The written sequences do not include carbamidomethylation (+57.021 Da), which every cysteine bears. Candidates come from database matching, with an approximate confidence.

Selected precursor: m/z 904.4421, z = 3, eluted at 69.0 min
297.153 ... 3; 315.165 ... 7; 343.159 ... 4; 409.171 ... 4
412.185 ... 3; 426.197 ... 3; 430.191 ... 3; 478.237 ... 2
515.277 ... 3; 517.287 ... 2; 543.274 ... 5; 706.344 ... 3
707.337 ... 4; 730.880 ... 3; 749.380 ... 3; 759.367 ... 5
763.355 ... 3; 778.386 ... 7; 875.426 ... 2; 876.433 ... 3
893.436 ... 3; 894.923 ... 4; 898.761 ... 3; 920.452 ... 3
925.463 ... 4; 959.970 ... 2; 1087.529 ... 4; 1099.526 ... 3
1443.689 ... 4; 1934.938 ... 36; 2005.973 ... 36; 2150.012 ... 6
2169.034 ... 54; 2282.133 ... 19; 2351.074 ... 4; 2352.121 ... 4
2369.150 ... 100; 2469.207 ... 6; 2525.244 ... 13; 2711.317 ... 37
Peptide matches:
1. GEGVSLYAPSHGLQEVYFDKNSWK | 90%
Formula: C124H179N31O38
Backbone bonds with an ion: 9 of 23
Ion assignments:
mz,ion
315.165,a4
343.159,b4
412.185,b5-H2O
430.191,b5
543.274,b6
706.344,b7
759.367,b8-H2O
763.355,b15++
898.761,parent-NH3+++
1087.529,y8
1443.689,y11
1934.938,b18
2005.973,y17
2169.034,y18
2282.133,y19
2352.121,y20-NH3
2369.150,y20
2525.244,y22
2711.317,parent

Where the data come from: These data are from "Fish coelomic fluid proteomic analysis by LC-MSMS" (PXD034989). Peptides were generated by digestion with trypsin. Measured on timsTOF Pro.